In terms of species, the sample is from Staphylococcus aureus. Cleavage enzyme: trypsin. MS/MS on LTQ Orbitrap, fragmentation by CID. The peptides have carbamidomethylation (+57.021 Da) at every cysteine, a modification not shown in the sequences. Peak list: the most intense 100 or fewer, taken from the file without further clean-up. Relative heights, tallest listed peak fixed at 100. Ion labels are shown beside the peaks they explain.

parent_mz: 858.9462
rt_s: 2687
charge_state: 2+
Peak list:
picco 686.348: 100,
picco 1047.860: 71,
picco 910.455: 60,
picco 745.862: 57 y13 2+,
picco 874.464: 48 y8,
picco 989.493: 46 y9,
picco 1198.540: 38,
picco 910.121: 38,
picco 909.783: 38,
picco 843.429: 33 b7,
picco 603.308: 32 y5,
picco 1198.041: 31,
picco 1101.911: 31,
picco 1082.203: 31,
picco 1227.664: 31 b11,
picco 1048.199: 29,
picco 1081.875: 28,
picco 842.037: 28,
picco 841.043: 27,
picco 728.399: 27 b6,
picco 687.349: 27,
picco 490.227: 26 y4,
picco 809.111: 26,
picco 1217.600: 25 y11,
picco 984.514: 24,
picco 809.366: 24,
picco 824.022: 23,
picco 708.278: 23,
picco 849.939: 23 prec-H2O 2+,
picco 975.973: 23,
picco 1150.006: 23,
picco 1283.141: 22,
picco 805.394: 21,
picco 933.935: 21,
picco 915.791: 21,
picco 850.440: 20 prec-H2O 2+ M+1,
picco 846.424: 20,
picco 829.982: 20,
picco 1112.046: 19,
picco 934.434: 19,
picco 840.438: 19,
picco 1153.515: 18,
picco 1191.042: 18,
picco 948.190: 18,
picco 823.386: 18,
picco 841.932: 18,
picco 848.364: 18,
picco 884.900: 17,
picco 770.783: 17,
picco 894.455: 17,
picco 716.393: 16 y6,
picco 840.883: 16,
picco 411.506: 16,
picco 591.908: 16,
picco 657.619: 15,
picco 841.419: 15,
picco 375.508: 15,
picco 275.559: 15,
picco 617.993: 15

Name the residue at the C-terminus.
Lysine, symbol K.

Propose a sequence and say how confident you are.
LICLDLDGTLLNDNK (0.99)

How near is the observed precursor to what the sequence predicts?
The theoretical m/z is 858.9455, which gives an error of +0.9 ppm.